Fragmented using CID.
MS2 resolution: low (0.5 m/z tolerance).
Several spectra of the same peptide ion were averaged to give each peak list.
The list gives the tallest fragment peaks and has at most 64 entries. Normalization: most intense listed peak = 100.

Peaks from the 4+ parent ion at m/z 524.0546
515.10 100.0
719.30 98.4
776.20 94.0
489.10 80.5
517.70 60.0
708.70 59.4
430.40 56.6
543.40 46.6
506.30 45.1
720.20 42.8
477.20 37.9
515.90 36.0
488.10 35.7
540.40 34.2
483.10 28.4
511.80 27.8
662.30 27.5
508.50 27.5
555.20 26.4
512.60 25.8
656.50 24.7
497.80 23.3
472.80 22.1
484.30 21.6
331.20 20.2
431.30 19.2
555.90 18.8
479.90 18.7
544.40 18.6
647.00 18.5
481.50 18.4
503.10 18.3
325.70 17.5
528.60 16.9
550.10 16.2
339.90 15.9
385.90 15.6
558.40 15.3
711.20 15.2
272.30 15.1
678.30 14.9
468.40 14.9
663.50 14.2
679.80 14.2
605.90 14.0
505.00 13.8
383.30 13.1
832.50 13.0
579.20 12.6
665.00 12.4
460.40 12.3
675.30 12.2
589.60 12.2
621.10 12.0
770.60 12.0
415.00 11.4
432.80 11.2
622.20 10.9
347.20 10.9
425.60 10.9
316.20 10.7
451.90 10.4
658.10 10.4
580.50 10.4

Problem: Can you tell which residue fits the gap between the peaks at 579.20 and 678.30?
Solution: A gap of 99.10 fits valine (V), residue mass 99.07.

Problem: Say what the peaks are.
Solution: 331.20 [y3+ +LAK] | 430.40 [y4+ +V] | 543.40 [y5+ +I] | 656.50 [y6+ +L] | 770.60 [y7+ +N] | 665.00 [y12++] | 708.70 [y13++ +S] | 579.20 [b5+] | 678.30 [b6+ +V] | 339.90 [b6++] | 383.30 [b7++ +S] | 605.90 [b11++] | 662.30 [b12++ +L] | 719.30 [b13++ +N] | 776.20 [b14++ +L] | 517.70 [b14+++] | 832.50 [b15++ +I] | 431.30 [y4+ M+1] | 544.40 [y5+ M+1]

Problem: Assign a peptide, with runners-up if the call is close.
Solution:
#1 IHITNVSSKDDLNLIVLAK (prob. 0.99)

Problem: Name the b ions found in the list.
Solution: b5, b6, b7, b11, b12, b13, b14 and b15.

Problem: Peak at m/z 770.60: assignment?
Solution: m/z 770.60 is identified as y7+, representing the last 7 residues (NLIVLAK), charge 1+.

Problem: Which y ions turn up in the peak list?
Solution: y3, y4, y5, y6, y7, y12 and y13.

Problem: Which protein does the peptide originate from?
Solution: Multifunctional protein ura1 (ura1, Q09794), residues 1681 to 1699.